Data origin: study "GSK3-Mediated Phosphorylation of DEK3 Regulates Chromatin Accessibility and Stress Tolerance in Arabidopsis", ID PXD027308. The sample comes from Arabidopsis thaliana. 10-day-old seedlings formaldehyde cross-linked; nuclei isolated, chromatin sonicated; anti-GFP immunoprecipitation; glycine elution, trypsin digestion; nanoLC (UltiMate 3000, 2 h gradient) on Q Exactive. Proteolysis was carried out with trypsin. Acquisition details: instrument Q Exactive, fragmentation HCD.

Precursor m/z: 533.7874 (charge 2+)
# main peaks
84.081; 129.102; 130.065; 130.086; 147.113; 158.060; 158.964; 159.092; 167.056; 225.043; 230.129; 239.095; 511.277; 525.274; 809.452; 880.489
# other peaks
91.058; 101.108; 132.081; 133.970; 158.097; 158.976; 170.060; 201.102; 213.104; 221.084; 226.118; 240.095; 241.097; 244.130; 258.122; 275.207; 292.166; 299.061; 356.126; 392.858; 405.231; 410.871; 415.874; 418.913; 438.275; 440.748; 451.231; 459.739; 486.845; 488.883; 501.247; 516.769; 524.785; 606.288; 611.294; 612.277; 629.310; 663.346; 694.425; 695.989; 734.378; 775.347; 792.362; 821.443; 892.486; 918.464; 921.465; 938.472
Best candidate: WADKQYKK, 0.99
Modified residues: none
Mass error: -0.5 ppm
Intensity explained: 59%
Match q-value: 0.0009
Protein match: Small ribosomal subunit protein uS12y (RPS23B, P49201)
Taxon: Arabidopsis thaliana
Measured neutral mass: 1065.560 Da
Residues the ladder does not order: none
Peak assignments: 129.102 -> y1-H2O; 159.092 -> W immonium; 147.113 -> y1; 84.081 -> K-NH3 immonium; 525.274 -> p-NH3²⁺; 880.489 -> y7; 130.086 -> y1-NH3; 809.452 -> y6; 230.129 -> a2; 258.122 -> b2; 694.425 -> y5; 612.277 -> b5-NH3; 524.785 -> p-H2O²⁺; 440.748 -> y7²⁺; 275.207 -> y2; 775.347 -> b6-NH3; 292.166 -> int YK; 244.130 -> int DK; 629.310 -> b5; 501.247 -> b4; 405.231 -> y6²⁺; 792.362 -> b6; 101.108 -> K immonium; 438.275 -> y3; 611.294 -> b5-H2O